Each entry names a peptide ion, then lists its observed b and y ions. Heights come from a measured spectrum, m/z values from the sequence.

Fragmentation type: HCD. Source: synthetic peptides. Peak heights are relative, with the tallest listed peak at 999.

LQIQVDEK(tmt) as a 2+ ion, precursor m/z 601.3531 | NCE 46
242.15 : 999 <b2+>
376.28 : 470 <y1+>
505.32 : 509 <y2+>
620.35 : 400 <y3+>
719.41 : 260 <y4+>
847.47 : 90 <y5+>

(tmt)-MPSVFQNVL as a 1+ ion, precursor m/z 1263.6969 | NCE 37
345.21 : 10 <y3+>
361.21 : 999 <b1+>
458.26 : 80 <b2+>
545.30 : 480 <b3+>
644.36 : 350 <b4+>
791.43 : 190 <b5+>
903.49 : 10 <y8+>
919.49 : 130 <b6+>
1033.53 : 130 <b7+>
1132.60 : 20 <b8+>

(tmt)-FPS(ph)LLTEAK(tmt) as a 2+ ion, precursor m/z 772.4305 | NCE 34
376.28 : 180 <y1+>
377.24 : 999 <b1+>
447.31 : 230 <y2+>
474.29 : 40 <b2+>
576.36 : 110 <y3+>
584.31 : 10 <y8++>
677.40 : 230 <y4+>
790.49 : 120 <y5+>
867.46 : 20 <b5+>
903.57 : 100 <y6+>
1167.62 : 20 <y8+>

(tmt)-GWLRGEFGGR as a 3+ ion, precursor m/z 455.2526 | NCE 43
175.12 : 539 <y1+>
218.62 : 20 <y4++>
232.14 : 60 <y2+>
283.14 : 20 <y5++>
287.19 : 639 <b1+>
289.16 : 440 <y3+>
371.73 : 130 <b4++>
389.70 : 60 <y7++>
400.24 : 30 <b5++>
436.23 : 739 <y4+>
446.24 : 40 <y8++>
464.76 : 400 <b6++>
473.27 : 999 <b2+>
538.30 : 60 <b7++>
539.28 : 70 <y9++>
565.27 : 130 <y5+>
566.81 : 100 <b8++>
586.36 : 230 <b3+>
595.32 : 120 <b9++>
622.29 : 789 <y6+>
891.48 : 20 <y8+>

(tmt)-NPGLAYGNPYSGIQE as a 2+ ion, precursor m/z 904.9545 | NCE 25
148.06 : 20 <y1+>
276.12 : 679 <y2+>
344.21 : 380 <b1+>
389.20 : 60 <y3+>
446.22 : 60 <y4+>
498.29 : 50 <b3+>
533.26 : 150 <y5+>
611.37 : 300 <b4+>
682.41 : 410 <b5+>
793.37 : 430 <y7+>
845.47 : 320 <b6+>
902.49 : 160 <b7+>
907.42 : 20 <y8+>
964.44 : 30 <y9+>
1016.54 : 999 <b8+>
1127.50 : 20 <y10+>
1276.65 : 160 <b10+>
1363.68 : 80 <b11+>
1420.71 : 100 <b12+>
1465.70 : 30 <y14+>
1533.79 : 120 <b13+>

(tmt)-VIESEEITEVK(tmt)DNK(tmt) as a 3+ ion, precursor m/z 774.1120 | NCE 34
329.24 : 749 <b1+>
376.28 : 999 <y1+>
442.32 : 250 <b2+>
490.32 : 749 <y2+>
531.34 : 250 <y5++>
571.37 : 250 <b3+>
605.35 : 250 <y3+>
875.49 : 250 <y11++>
916.01 : 500 <b12++>
916.48 : 749 <b6+>
996.55 : 500 <y13++>

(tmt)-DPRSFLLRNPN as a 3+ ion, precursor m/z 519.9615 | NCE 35
230.11 : 50 <y2+>
345.20 : 999 <b1+>
598.35 : 20 <b3+>
607.34 : 989 <y10++>
613.34 : 20 <y5+>
726.43 : 10 <y6+>
960.53 : 20 <y8+>

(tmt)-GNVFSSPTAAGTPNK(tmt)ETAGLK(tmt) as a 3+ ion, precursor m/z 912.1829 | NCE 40
287.19 : 290 <b1+>
376.28 : 589 <y1+>
401.23 : 999 <b2+>
489.36 : 130 <y2+>
500.30 : 899 <b3+>
546.38 : 310 <y3+>
602.89 : 30 <y7++>
617.42 : 200 <y4+>
647.37 : 569 <b4+>
708.43 : 150 <y9++>
718.47 : 230 <y5+>
734.40 : 460 <b5+>
821.44 : 450 <b6+>
822.99 : 20 <y12++>
847.51 : 110 <y6+>
858.51 : 40 <y13++>
1019.54 : 100 <b8+>
1090.57 : 90 <b9+>
1161.61 : 80 <b10+>
1204.77 : 40 <y7+>
1218.63 : 50 <b11+>
1415.86 : 120 <y9+>

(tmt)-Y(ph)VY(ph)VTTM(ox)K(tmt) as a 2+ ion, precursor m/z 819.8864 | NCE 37
376.28 : 729 <y1+>
473.20 : 999 <b1+>
523.31 : 80 <y2+>
572.27 : 360 <b2+>
624.36 : 110 <y3+>
725.41 : 220 <y4+>
815.30 : 380 <b3+>
824.47 : 70 <y5+>
914.37 : 310 <b4+>
1015.41 : 60 <b5+>
1116.46 : 40 <b6+>

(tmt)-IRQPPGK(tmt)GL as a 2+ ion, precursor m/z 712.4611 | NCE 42
343.25 : 290 <b1+>
350.73 : 30 <y5++>
399.26 : 80 <y6++>
499.36 : 709 <b2+>
541.34 : 60 <y8++>
546.38 : 70 <y3+>
603.40 : 160 <y4+>
618.40 : 150 <b7++>
627.41 : 360 <b3+>
646.91 : 110 <b8++>
700.46 : 519 <y5+>
797.51 : 999 <y6+>
878.54 : 50 <b6+>
925.57 : 70 <y7+>
1081.67 : 80 <y8+>

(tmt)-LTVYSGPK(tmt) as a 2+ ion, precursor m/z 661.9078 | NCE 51
343.25 : 969 <b1+>
376.28 : 240 <y1+>
444.30 : 999 <b2+>
473.33 : 300 <y2+>
530.35 : 220 <y3+>
543.37 : 310 <b3+>
617.38 : 170 <y4+>
706.43 : 80 <b4+>
780.45 : 40 <y5+>
793.47 : 40 <b5+>

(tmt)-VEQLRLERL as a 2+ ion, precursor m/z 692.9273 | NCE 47
288.20 : 400 <y2+>
329.24 : 529 <b1+>
417.25 : 260 <y3+>
428.27 : 170 <b5++>
458.28 : 759 <b2+>
464.29 : 80 <y7++>
530.33 : 150 <y4+>
549.33 : 170 <b7++>
586.34 : 999 <b3+>
627.38 : 120 <b8++>
699.42 : 390 <b4+>
927.57 : 50 <y7+>
1056.62 : 240 <y8+>